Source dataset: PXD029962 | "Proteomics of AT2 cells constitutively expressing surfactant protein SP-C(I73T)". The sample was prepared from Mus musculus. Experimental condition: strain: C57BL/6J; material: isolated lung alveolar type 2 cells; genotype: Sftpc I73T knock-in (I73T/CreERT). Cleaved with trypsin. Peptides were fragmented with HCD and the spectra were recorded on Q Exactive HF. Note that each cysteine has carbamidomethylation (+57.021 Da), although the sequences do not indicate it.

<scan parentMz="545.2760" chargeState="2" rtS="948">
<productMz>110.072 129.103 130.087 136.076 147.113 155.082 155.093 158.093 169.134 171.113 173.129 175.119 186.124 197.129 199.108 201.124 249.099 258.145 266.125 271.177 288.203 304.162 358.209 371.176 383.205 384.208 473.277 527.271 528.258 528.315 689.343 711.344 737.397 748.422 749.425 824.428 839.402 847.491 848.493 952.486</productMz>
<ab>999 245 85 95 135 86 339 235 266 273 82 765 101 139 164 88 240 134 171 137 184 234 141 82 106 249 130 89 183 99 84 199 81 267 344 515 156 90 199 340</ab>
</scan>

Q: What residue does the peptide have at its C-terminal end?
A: It is leucine or isoleucine (L/I).

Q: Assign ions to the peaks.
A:
288.203	y2
737.397	y6
824.428	y7
952.486	y8
266.125	b2
271.177	y2-NH3
249.099	b2-NH3
110.072	Imm-H
136.076	Imm-Y

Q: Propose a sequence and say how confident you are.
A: HQSSAYQRI (99%)

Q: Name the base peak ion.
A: The ion at m/z 110.072 is Imm-H, corresponding to the immonium ion of histidine.

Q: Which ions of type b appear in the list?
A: b2.